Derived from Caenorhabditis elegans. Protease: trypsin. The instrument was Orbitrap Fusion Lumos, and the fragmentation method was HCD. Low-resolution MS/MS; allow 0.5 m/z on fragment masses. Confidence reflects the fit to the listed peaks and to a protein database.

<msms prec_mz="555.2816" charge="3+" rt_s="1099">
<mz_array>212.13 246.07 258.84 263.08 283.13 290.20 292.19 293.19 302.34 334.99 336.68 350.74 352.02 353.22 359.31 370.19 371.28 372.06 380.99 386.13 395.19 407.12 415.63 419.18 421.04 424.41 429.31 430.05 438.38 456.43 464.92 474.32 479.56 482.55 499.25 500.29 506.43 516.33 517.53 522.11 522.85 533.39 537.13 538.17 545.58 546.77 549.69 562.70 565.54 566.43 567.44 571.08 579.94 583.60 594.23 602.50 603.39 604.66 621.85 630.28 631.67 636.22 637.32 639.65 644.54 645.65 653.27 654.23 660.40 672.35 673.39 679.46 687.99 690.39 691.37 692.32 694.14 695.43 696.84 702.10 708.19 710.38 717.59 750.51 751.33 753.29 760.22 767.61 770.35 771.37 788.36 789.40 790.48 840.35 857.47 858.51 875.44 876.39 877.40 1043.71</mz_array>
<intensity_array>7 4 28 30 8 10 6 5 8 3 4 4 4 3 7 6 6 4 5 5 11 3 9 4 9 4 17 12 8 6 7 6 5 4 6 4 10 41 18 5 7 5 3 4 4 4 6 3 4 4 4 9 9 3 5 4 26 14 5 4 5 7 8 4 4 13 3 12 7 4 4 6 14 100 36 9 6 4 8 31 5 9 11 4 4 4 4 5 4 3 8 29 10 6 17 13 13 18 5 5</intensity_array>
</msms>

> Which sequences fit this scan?
YKLTPNASVSSPEDR (prob. 0.99)

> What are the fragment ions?
y_4++	258.84
y_2	290.20
b_2	292.19
y_7++ or b_7++	395.19
y_3	419.18
b_8-H2O++	429.31
y_9++	474.32
b_4	506.43
y_4	516.33
y_4 iso1	517.53
y_11-H2O++	571.08
y_11++	579.94
b_5 or y_5	603.39
y_6-H2O	672.35
b_13++	687.99
y_6	690.39
y_6 iso1	691.37
b_6	717.59
y_7	789.40
y_7 iso1	790.48
b_8-H2O	857.47
b_8	875.44
y_8	876.39
y_8 iso1	877.40

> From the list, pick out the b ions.
b2, b4, b6, b8 and b13.

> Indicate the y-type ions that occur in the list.
y2, y3, y4, y6, y7, y8, y9 and y11.